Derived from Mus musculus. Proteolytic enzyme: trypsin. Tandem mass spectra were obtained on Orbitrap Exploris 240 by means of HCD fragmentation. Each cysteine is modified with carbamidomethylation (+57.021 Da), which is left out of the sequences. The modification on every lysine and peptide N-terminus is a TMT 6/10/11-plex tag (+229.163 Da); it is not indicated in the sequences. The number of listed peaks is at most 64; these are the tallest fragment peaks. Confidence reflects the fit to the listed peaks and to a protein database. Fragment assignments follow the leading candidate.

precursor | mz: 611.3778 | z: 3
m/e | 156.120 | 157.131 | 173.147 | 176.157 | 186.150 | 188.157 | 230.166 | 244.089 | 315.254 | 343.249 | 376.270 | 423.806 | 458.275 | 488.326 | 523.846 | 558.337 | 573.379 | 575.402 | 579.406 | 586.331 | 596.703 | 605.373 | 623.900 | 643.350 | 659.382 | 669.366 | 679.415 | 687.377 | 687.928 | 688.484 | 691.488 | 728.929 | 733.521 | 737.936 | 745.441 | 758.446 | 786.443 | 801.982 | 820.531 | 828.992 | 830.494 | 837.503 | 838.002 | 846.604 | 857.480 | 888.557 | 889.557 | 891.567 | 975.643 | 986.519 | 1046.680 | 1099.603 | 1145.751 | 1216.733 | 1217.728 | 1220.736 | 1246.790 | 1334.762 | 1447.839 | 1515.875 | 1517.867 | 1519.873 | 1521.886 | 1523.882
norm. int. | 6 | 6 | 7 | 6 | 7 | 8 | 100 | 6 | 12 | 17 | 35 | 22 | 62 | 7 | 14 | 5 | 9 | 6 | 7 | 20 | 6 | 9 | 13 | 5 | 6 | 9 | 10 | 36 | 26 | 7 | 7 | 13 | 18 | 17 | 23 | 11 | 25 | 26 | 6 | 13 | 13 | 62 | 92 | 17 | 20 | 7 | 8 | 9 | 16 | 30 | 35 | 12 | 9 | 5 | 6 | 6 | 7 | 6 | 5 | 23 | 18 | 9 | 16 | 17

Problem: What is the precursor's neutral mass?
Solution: 1831.112 Da, the result of (m/z minus 1.00728) times 3.

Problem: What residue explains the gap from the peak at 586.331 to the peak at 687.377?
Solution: Taking the difference yields 101.046, in agreement with threonine (T), residue mass 101.048.

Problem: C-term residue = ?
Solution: Lysine, i.e. K.

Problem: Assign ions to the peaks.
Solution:
376.27 y1 +K
733.52 y2 +K
846.60 y3 +L
423.81 y3^2+
975.64 y4 +E
488.33 y4^2+
1046.68 y5 +A
523.85 y5^2+
1145.75 y6 +V
573.38 y6^2+
1246.79 y7 +T
623.90 y7^2+
687.93 y8^2+ +Q
745.44 y9^2+ +D
343.25 b1 +L
458.28 b2 +D
586.33 b3 +Q
687.38 b4 +T
786.44 b5 +V
857.48 b6 +A
986.52 b7 +E
1099.60 b8 +L
728.93 b9^2+ +K
679.42 y8-NH3^2+
669.37 b4-H2O
315.25 a1
558.34 a3
659.38 a4
758.45 a5
605.37 prec-H2O^3+
244.09 DQ internal
230.17 intact tag

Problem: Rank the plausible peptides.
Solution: LDQTVAELKK
Chance of being right: 99%

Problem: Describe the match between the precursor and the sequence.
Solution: We calculate m/z 611.3869, so the error is -14.8 ppm.

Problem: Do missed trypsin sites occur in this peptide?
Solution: Yes; the enzyme missed 1, after K9.

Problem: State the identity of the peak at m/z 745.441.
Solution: The peak at m/z 745.441 is the ion y9^2+, which here means the last 9 residues (DQTVAELKK), charge 2+.